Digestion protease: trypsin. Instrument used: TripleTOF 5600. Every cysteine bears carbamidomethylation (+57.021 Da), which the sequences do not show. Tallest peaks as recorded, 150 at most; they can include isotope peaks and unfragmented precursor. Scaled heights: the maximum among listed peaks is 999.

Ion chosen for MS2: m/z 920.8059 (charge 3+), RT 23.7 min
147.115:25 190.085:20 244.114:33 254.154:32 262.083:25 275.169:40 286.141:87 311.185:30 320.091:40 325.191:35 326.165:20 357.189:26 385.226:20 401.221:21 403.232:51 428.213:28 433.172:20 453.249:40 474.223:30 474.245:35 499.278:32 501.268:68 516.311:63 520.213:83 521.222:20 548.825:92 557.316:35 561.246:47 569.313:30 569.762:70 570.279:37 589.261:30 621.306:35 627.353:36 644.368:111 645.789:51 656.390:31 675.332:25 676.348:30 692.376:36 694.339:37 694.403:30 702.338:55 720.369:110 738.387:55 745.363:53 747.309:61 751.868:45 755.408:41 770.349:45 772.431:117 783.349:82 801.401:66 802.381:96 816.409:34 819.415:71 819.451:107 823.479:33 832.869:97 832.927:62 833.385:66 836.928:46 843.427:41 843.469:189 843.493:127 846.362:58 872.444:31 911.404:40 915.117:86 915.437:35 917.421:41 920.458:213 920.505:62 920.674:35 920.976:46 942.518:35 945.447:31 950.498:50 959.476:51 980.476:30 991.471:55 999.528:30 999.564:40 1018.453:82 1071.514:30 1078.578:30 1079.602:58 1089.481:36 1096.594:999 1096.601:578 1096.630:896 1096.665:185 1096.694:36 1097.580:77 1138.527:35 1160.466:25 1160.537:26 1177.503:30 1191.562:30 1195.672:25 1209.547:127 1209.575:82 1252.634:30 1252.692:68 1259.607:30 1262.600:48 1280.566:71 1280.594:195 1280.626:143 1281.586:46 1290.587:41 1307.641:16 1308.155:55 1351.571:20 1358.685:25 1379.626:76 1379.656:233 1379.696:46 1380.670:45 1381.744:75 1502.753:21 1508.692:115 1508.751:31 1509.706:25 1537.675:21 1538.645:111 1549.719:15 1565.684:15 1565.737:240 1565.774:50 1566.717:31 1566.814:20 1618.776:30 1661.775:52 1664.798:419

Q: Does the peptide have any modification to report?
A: Yes, the peptide carries oxidation on M10.

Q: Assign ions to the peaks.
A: y1 = 147.12 | internal GVP = 254.15 | y3 = 275.17 | internal VEG = 286.14 | internal GDM(+15.99) = 320.09 | internal PGVA = 325.19 | y4 = 403.23 | internal PGVAQ = 453.25 | b4 = 474.25 | y5-NH3 = 499.28 | y5 = 516.31 | y12++ = 548.83 | b5 = 621.31 | y7-NH3 = 627.35 | y7 = 644.37 | a6 = 692.38 | b6-H2O = 702.34 | b6 = 720.37 | y8-NH3 = 755.41 | y8 = 772.43 | b7-H2O = 801.40 | b7-NH3 = 802.38 | b7 = 819.45 | y9 = 843.47 | prec-NH3+++ = 915.12 | prec-NH3+++ iso1 = 915.44 | y10 = 942.52 | b9 = 991.47 | y11 = 999.56 | y12-NH3 = 1079.60 | y12 = 1096.60 | b10 = 1138.53 | b11-H2O = 1191.56 | y13 = 1195.67 | b11 = 1209.55 | y14 = 1252.69 | b12-H2O = 1262.60 | b12 = 1280.59 | b12 iso1 = 1281.59 | b13 = 1379.66 | b13 iso1 = 1380.67 | y15 = 1381.74 | b14 = 1508.69 | b14 iso1 = 1509.71 | b15 = 1565.74 | b15 iso1 = 1566.72 | b16 = 1664.80

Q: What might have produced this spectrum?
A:
#1 YPNVFVVGDM(+15.99)AAVEGVPGVAQGAIQGAK	confident, 98%

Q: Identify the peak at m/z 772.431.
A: Ion: y8. m/z: 772.431. Corresponds to the last 8 residues (QGAIQGAK), charge 1+.

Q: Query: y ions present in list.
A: y1, y3, y4, y5, y7, y8, y9, y10, y11, y12, y13, y14 and y15.